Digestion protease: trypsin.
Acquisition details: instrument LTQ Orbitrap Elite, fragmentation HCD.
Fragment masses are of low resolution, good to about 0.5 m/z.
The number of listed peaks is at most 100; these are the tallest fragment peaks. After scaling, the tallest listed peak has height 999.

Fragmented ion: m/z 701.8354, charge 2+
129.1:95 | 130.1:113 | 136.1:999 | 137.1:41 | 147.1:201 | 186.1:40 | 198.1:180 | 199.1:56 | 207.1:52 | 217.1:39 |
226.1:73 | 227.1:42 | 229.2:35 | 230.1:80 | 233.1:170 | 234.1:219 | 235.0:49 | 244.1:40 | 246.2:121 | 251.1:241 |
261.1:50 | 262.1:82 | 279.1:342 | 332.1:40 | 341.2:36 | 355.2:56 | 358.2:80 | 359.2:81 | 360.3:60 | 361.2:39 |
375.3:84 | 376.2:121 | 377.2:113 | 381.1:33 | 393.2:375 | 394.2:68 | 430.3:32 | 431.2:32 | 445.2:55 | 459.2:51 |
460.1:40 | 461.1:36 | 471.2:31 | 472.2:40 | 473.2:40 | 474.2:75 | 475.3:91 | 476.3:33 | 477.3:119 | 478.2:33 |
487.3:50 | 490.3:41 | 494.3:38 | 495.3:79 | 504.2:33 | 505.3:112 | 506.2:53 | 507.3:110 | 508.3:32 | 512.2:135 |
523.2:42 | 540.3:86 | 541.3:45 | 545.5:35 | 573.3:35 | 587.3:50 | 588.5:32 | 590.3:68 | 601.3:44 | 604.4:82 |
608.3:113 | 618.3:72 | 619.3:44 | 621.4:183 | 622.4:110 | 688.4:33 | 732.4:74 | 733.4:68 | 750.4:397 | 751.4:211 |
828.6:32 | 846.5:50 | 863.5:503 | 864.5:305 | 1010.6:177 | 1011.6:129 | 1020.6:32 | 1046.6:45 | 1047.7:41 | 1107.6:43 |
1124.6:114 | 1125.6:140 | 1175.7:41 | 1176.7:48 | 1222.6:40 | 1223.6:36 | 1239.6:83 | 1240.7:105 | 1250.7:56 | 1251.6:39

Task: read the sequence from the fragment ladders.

The neutral mass of the precursor (m/z 701.8354, 2+) is 1401.656 Da.

The y-ion series, read from the C-terminus, with a start of 19.018 (water plus a proton):
y1 147.1: +128.1 = K/Q
y2 246.2: +99.1 = V
y4 507.3: +261.1 = a gap consistent with F + N, or M(+15.99) + N
y5 621.4: +114.1 = N
y6 750.4: +129.0 = E
y7 863.5: +113.1 = L/I
y8 1010.6: +147.1 = F
y9 1124.6: +114.0 = N
y10 1239.6: +115.0 = D
Step from the final y ion to the whole peptide (MH+): 163.1 = Y

b series, N-terminal end first, starting from the mass of a proton (1.007):
b2 279.1: +278.1 = a gap consistent with D + Y, or F + M, or M + M(+15.99)
b3 393.2: +114.1 = N
b4 540.3: +147.1 = F

Result: YDNFLEN[gap 261.1]V(K/Q), incomplete where a mass is shown. Leu and Ile weigh the same, so both are written L.

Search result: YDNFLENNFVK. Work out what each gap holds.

261.1: NF, 261.111 by calculation
Its calculated mass is 1401.656 Da, and the precursor gives 1401.656.

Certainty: 0.99
Peaks accounted for:
m/z 863.5: y7
m/z 750.4: y6
m/z 393.2: b3
m/z 279.1: b2
m/z 864.5: y7 M+1
m/z 251.1: a2
m/z 751.4: y6 M+1
m/z 147.1: y1
m/z 621.4: y5
m/z 1010.6: y8
m/z 512.2: a4
m/z 1011.6: y8 M+1
m/z 376.2: b3-NH3
m/z 246.2: y2
m/z 1124.6: y9
m/z 130.1: y1-NH3
m/z 507.3: y4
m/z 129.1: y1-H2O
m/z 540.3: b4
m/z 375.3: y3-H2O or b3-H2O
m/z 1239.6: y10
m/z 604.4: y5-NH3
m/z 732.4: y6-H2O
m/z 394.2: b3 M+1
m/z 846.5: y7-NH3
m/z 261.1: b2-H2O
m/z 1107.6: y9-NH3
m/z 523.2: b4-NH3
m/z 490.3: y4-NH3
m/z 1222.6: y10-NH3
m/z 1223.6: y10-NH3 M+1
m/z 229.2: y2-NH3
m/z 508.3: y4 M+1